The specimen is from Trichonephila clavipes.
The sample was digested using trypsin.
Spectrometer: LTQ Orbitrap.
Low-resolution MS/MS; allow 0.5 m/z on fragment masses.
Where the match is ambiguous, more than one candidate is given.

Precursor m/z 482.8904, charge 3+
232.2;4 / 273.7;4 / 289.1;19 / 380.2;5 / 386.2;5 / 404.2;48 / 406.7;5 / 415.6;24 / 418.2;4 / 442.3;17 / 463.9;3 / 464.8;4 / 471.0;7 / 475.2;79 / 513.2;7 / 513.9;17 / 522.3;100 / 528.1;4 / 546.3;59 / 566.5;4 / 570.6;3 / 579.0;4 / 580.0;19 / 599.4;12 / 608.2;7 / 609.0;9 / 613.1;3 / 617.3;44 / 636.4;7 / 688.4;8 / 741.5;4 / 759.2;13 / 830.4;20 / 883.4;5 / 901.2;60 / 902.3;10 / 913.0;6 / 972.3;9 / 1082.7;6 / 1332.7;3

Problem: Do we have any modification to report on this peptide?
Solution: No reportable modification.

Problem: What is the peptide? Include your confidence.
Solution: GGSSDAAAAAAAAADGGR (very strong)

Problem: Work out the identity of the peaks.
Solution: y13^2+ or b14^2+ = 522.3, y5 = 475.2, b12 or y11 = 901.2, y6 = 546.3, y4 or b5 = 404.2, y7 or b8 = 617.3, y10^2+ or b11^2+ = 415.6, y10 or b11 = 830.4, y3 or b4 = 289.1, y14^2+ or b15^2+ = 580.0, b12-H2O^2+ or y11-H2O^2+ = 442.3, b10 or y9 = 759.2, b13 or y12 = 972.3, b16^2+ = 608.2, y2 = 232.2, y16 = 1332.7

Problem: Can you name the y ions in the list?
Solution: y2, y5, y6 and y16.

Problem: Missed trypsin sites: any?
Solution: Zero.

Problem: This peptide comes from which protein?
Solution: Major ampullate spidroin 3B variant 1 (MaSp3B1, A0A8X6WL15), residues 1446 to 1463.

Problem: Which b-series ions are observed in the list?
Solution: b16.